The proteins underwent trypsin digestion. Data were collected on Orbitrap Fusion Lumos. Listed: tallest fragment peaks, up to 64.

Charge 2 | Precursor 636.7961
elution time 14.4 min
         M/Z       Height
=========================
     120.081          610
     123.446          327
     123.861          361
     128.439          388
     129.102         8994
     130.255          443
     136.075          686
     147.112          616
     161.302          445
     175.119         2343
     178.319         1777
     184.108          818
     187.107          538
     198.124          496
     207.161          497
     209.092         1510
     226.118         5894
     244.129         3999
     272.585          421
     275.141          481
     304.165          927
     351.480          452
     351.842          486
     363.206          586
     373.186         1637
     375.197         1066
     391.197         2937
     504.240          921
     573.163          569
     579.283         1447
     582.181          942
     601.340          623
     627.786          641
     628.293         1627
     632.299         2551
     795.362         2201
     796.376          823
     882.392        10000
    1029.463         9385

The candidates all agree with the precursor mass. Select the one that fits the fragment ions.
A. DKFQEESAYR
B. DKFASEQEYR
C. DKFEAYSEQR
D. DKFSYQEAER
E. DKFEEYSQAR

D: DKFSYQEAER. The matched b and y ions number 6 for A, 7 for B, 6 for C, 10 for D and 6 for E.

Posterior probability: 99%
Labelled peaks: y7 at 882.392 | y8 at 1029.463 | b2-H2O at 226.118 | b2 at 244.129 | b3 at 391.197 | y5 at 632.299 | y1 at 175.119 | y6 at 795.362 | b3-H2O at 373.186 | y9++ at 579.283 | y3 at 375.197 | y4 at 504.240 | Y immonium at 136.075 | p-H2O++ at 627.786 | F immonium at 120.081 | a3 at 363.206